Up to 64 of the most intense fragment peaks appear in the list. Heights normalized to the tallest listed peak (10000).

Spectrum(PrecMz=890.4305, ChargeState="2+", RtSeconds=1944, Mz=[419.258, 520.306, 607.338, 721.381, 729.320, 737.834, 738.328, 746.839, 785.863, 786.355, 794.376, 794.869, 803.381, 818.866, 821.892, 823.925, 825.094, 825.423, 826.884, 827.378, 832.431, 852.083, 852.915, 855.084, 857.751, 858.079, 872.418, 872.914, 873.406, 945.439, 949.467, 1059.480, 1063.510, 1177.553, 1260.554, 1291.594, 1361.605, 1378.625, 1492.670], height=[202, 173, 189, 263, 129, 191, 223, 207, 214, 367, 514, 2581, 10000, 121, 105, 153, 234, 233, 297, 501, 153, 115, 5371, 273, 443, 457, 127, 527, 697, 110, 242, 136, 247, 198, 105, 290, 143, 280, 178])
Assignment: [+304.2071]-NTSNNNNNNSNIVG
P(correct): 0.90
Other candidates: none found
Mods: a TMTpro tag on the N-terminus
Precursor mass error: -0.2 ppm
From protein: Falstatin (ICP, Q8I333)
Observed mass: 1778.846 Da
Peptide ends: one end was not made by the enzyme
Residues the ladder does not order: I12-G14
Peak assignments:
419.258,b(1)+
520.306,b(2)+
607.338,b(3)+
721.381,b(4)+
945.439,y(9)+
949.467,b(6)+
1059.480,y(10)+
1063.510,b(7)+
1177.553,b(8)+
1260.554,y(12)+
1291.594,b(9)+
1361.605,y(13)+
1378.625,b(10)+
1492.670,b(11)+

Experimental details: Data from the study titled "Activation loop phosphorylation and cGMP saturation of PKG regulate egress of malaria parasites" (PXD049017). The sample is from Plasmodium falciparum 3D7. The sample: strain: 3D7; material: schizonts; treatment: compound 2 for 2 h then washout for 15 min; extract: phosphopeptides (SMOAC TiO2 and Fe-NTA), high pH reversed-phase fraction; tmt mix: PKG-GFP control, pkg T695A and pkg T695E lines (rapamycin treated), 3 biological x 2 technical replicates; fraction: 4. The protein sample was treated with trypsin for digestion. Note that the data were acquired on Orbitrap Eclipse with CID fragmentation.